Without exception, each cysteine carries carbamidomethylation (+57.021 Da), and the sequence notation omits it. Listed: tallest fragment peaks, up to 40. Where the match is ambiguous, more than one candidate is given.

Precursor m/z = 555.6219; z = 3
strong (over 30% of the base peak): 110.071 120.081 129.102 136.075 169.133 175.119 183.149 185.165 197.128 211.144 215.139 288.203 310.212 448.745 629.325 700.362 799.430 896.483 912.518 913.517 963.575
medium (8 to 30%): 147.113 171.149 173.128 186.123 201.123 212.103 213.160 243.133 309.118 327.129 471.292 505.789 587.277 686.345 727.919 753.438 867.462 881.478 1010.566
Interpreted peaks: y1 = 147.113, y5 = 587.277, y6 = 686.345, y7 = 799.430, y8 = 896.483, y8 2+ = 448.745, b3 = 327.129, y1-H2O = 129.102, b3-H2O = 309.118, int(PLV) = 310.212, imm(H) = 110.071
Peptide candidates:
1. ET[-18.0106]NLESLPLVDTHSK, 25%
2. E[-18.0106]TNLESLPLVDTHSK, 10%
The site of the modification is ambiguous.
Precursor neutral mass: 1663.844 Da

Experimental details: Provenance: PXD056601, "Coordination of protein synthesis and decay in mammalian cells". Origin (species): Mus musculus. The protein sample was treated with trypsin for digestion. Fragmentation was carried out by HCD, with Orbitrap Exploris 480 as the instrument.